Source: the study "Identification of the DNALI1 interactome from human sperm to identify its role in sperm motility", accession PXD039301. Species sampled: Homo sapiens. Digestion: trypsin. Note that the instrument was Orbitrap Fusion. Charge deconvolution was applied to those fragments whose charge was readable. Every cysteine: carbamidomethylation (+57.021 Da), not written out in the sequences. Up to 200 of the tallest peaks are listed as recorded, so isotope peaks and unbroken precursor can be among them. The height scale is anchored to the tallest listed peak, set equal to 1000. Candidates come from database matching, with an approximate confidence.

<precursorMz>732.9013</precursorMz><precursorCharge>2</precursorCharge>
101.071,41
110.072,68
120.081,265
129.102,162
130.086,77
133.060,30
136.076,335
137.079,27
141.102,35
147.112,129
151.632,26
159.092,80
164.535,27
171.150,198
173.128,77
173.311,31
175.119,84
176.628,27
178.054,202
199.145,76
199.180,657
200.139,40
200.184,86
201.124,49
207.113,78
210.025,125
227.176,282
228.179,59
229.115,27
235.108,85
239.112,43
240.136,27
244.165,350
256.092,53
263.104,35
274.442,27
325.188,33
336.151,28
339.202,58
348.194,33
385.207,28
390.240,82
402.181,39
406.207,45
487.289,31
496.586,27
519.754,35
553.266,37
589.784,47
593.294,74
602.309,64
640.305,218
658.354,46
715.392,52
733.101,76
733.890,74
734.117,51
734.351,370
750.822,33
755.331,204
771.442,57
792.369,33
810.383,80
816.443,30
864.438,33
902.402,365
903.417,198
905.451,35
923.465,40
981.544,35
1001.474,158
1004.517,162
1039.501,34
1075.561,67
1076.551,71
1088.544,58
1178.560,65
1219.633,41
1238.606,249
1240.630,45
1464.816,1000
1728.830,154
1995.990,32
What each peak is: -
Peptide call: none found
Precursor neutral mass: 1463.788 Da